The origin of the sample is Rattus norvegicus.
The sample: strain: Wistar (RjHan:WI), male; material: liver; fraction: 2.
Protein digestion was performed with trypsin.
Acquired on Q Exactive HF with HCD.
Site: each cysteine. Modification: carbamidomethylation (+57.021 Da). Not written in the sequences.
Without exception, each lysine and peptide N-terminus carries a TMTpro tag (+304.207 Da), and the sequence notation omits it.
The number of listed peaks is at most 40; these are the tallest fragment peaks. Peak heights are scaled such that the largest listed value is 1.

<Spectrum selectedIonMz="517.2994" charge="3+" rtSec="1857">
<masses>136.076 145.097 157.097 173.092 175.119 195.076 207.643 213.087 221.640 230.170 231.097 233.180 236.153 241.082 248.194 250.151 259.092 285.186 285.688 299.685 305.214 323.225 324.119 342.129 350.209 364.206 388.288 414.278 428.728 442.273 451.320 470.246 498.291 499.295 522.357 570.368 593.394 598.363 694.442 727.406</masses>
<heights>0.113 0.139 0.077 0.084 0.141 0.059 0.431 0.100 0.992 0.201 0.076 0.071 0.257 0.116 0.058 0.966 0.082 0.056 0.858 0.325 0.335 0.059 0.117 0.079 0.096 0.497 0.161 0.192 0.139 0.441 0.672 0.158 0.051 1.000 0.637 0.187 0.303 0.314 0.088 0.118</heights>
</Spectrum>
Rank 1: HGVEETAAK
ID confidence: high
Modified residues: only the fixed ones; Elemental formula: C55[13C]14H114N14[15N]4O21; Calculated mass: 1548.8757 Da; Mass error: +0.4 ppm; Order taken from the database: none
Ion assignments: 145.10 = int TA-CO, 157.10 = int GV, 173.09 = int TA, 213.09 = int ET-H2O, 221.64 = b_1++, 231.10 = int ET, 241.08 = int EE-H2O, 250.15 = b_2++, 259.09 = int EE, 299.69 = b_3++, 305.21 = tag ion, 364.21 = b_4++, 414.28 = a_1, 428.73 = b_5++, 442.27 = b_1, 451.32 = y_1, 470.25 = b_6-H2O++, 499.30 = b_2, 522.36 = y_2, 570.37 = a_3, 593.39 = y_3, 598.36 = b_3, 694.44 = y_4, 727.41 = b_4